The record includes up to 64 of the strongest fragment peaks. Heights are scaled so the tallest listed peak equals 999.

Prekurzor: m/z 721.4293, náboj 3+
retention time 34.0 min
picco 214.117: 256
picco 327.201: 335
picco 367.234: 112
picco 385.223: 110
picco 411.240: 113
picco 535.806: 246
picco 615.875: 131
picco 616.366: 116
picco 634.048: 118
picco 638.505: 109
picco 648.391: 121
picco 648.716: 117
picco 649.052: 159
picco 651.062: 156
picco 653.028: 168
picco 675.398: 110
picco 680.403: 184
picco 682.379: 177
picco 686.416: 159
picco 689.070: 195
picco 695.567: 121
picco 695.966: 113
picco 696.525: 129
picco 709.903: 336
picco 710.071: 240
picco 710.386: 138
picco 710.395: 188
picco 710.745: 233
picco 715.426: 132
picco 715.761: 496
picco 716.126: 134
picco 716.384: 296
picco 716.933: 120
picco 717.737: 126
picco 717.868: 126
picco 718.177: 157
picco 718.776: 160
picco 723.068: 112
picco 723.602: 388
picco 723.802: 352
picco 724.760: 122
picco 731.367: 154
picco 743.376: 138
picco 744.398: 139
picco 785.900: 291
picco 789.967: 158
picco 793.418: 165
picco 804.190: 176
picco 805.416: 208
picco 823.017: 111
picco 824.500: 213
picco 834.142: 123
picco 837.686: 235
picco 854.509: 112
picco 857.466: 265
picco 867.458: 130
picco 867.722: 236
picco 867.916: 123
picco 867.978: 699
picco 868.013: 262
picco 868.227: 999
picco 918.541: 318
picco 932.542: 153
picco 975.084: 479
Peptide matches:
- VNITSPVRLIHGTVGKSALLS	fairly high, 90%
Precursor error: +3.6 ppm
Cleavages seen: 7 of 20
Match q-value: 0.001
Organism: Mus musculus
Measured neutral mass: 2161.266 Da
Order not shown by the fragments: V1-N2, P6-R8, L9-H11, G12-V14, G15-S21
Matched peaks: 214.117 b2, 327.201 b3, 615.875 b11(2+), 648.391 y13(2+), 675.398 y7, 715.426 parent-18(3+), 715.761 parent-17(3+), 824.500 y16(2+), 868.013 y17(2+), 918.541 y18(2+), 932.542 y10, 975.084 y19(2+)

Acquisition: Sample organism: Mus musculus. Experimental condition: material: hippocampus; extract: endogenous peptide extract. Note that the peptides were measured with no protease digestion. The experiment used timsTOF HT as its mass spectrometer.